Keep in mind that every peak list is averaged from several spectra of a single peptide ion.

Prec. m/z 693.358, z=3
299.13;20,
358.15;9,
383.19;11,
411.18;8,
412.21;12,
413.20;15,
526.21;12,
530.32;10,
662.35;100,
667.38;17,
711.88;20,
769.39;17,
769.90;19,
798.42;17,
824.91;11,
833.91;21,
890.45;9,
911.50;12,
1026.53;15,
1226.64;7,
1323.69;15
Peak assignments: 530.32 -> y4; 667.38 -> y5 +H; 798.42 -> y6 +M; 911.50 -> y7 +L; 1026.53 -> y8 +D; 1226.64 -> y10 +SL; 1323.69 -> y11 +P; 662.35 -> y11++; 711.88 -> y12++ +V; 769.39 -> y13++ +D; 833.91 -> y14++ +E; 890.45 -> y15++ +L; 299.13 -> b3 +[Acetyl]-AAN; 412.21 -> b4 +L; 824.91 -> y14-H2O++; 358.15 -> int(LED); 413.20 -> int(PSLD); 769.90 -> y13++ iso1
Best match: [Acetyl]-AANLEDVPSLDLMHELLR
Chance of being right: 0.99
Other contenders: none
Monoisotopic mass: 2077.0514 Da | Explained intensity: 92% | Bond coverage: 11 of 17 | Residues whose order the peaks leave open: A1-N3, S9-L10, E15-R18

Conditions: The sample comes from Zea mays. Precursors were fragmented using CID.